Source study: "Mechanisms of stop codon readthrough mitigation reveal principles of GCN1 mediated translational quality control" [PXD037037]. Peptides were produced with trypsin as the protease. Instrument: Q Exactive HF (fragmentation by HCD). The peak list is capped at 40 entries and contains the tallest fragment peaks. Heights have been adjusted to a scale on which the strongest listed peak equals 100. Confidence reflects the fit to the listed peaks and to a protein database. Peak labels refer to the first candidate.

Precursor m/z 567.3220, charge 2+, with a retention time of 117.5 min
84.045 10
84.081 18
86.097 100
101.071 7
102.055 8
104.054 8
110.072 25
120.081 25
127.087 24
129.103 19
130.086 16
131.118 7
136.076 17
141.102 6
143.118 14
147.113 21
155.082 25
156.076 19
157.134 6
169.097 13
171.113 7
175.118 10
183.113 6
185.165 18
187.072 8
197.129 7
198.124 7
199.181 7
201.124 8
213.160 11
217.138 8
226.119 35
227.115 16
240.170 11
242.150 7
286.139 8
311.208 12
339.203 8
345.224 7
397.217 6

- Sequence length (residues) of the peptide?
  The peptide is 12 residues long.

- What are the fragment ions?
  y(1) +H	156.08
y(2) +A	227.12
y(4) +GI	397.22
b(2) +GP	155.08
b(3) +A	226.12
b(4) +L	339.20
a(2)	127.09
a(3)	198.12
a(4)	311.21
PA-CO internal	141.10
IG-CO internal	143.12
PA internal	169.10
IG internal	171.11
LV-CO internal	185.17
DA internal	187.07
LV internal	213.16
AIG internal	242.15
VDA internal	286.14
immonium L/I	86.10
immonium H	110.07

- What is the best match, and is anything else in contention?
  GPALVDAIGIAH
Reliability: secure, 99%